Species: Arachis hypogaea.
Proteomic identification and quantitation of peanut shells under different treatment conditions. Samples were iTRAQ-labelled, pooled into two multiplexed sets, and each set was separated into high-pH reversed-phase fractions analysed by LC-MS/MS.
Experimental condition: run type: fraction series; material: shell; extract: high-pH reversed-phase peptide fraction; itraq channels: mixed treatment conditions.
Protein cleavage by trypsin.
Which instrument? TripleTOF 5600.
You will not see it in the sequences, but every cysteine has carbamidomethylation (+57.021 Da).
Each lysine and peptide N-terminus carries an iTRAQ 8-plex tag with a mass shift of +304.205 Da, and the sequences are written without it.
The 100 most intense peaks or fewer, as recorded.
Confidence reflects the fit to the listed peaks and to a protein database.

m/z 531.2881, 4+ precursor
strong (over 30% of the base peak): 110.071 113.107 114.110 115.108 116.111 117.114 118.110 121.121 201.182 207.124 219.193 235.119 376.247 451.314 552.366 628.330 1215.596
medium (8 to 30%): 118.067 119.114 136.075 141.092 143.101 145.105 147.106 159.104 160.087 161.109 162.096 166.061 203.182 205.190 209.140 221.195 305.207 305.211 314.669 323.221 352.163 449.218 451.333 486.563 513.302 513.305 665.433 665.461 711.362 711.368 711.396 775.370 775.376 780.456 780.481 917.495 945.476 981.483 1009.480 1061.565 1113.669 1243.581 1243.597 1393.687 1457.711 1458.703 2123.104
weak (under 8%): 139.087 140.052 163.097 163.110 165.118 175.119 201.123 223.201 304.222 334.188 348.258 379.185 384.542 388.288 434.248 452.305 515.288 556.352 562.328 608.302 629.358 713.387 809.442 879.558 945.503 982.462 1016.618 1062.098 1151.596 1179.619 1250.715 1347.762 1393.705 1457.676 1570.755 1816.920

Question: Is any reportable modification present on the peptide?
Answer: Yes. Modification list: oxidation on M4.

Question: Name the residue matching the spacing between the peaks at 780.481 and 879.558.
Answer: Gap of 99.077 observed, consistent with residue mass 99.068 for valine (V).

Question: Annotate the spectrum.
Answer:
451.31  y1 +K
552.37  y2 +T
665.46  y3 +L
780.48  y4 +D
879.56  y5 +V
1016.62  y6 +H
1113.67  y7 +P
1250.72  y8 +H
1347.76  y9 +P
376.25  b1 +A
513.31  b2 +H
628.33  b3 +D
314.67  b3++
775.37  b4 +M[Oxidation]
1009.48  b6 +PH
1243.60  b8 +PH
1457.68  b10 +VD
486.56  b10+++
1570.76  b11 +L
711.37  b4-CH4SO
379.19  b4-H2O++
945.48  b6-CH4SO
1393.69  b10-CH4SO
348.26  a1
981.48  a6
1215.60  a8
515.29  precursor-CH4SO++++
1061.57  precursor++
334.19  int(PHV)
352.16  int(HVD)
110.07  immonium H
305.21  cleaved tag
113.11  reporter
114.11  reporter
115.11  reporter
116.11  reporter
117.11  reporter
118.11  reporter
119.11  reporter
121.12  reporter

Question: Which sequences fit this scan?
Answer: AHDM[Oxidation]PHPHVDLTK
Reliability: confident, 99%
Alternatives: none found

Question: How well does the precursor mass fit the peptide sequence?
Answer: m/z (calc) = 531.2885; error = -0.8 ppm.